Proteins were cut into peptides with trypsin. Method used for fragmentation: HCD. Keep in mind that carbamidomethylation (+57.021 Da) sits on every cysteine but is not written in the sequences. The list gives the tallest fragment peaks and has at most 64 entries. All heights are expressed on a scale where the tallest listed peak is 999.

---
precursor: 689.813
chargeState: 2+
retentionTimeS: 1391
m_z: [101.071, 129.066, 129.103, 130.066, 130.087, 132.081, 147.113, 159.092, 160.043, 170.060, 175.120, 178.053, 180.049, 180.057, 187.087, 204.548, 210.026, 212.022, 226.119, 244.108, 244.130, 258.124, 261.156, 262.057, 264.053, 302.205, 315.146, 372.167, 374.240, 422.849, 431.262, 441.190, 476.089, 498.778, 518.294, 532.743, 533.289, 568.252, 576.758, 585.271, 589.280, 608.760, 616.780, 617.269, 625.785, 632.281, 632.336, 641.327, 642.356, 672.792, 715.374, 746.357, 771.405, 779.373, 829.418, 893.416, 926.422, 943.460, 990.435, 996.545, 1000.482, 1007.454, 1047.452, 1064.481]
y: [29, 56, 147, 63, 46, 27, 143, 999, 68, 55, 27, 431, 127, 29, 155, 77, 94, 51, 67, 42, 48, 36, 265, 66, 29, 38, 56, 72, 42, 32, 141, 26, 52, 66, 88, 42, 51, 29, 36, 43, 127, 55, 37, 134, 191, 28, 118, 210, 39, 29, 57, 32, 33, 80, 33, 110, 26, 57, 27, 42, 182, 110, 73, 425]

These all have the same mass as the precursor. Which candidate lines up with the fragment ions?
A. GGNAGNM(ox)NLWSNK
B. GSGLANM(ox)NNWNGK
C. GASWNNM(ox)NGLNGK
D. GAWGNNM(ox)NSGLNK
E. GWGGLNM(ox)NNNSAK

It is D, GAWGNNM(ox)NSGLNK.

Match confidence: very high, 99%
Ion assignments: Imm-W = 159.092, y10 = 1064.481, y2 = 261.156, y11²⁺ = 625.785, y10-CH4SO = 1000.482, y1-H2O = 129.103, y1 = 147.113, y4 = 431.262, y11-NH3²⁺ = 617.269, y6 = 632.336, y9 = 1007.454, y8 = 893.416, y5 = 518.294, y7 = 779.373, y10-NH3 = 1047.452, b4 = 372.167, y9-CH4SO = 943.460, y7-CH4SO = 715.374, b3 = 315.146, b2 = 129.066, y2-NH3 = 244.130, y1-NH3 = 130.087, y10²⁺ = 532.743, y3 = 374.240, internal WG = 244.108, y11-H2O²⁺ = 616.780, internal AW = 258.124, y8-CH4SO = 829.418, a2 = 101.071, y9-NH3 = 990.435